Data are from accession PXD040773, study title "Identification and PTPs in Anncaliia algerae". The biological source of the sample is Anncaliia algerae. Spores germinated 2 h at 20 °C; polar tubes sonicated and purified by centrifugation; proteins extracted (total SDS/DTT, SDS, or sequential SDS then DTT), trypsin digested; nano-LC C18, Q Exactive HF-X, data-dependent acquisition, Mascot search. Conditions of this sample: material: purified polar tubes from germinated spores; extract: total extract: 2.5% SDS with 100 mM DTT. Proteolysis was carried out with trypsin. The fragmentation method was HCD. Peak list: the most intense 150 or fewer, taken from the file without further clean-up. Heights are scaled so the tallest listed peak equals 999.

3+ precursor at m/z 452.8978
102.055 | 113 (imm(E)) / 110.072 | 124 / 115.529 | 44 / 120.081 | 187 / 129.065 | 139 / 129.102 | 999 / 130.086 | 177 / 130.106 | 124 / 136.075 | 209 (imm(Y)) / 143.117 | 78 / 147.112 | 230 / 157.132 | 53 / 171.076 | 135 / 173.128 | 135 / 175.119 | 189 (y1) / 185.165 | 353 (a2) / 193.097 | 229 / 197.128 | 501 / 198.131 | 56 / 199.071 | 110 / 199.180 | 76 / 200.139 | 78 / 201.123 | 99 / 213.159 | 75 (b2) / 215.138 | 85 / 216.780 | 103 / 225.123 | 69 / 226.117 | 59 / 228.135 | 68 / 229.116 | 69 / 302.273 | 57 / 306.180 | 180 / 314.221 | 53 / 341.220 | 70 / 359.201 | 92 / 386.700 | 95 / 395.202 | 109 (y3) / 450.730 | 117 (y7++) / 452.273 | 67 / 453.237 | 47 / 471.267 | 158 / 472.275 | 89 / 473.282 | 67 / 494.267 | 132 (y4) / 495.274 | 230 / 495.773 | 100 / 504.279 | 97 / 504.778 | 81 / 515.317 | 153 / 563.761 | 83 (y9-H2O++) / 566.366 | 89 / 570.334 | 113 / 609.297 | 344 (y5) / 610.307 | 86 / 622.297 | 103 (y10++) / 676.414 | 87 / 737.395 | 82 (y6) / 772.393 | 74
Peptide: LVEDYKDVYGR
Probability: 99%
Could also be: -
PTMs: none
Elemental formula: C61H93N15O20
Calculated mass: 1355.6721 Da
Intensity explained: 24%
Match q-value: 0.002
Protein: Proteasome alpha-type subunits domain-containing protein (H312_00335, A0A059F5C7)
Organism: Anncaliia algerae
Measured neutral mass: 1355.672 Da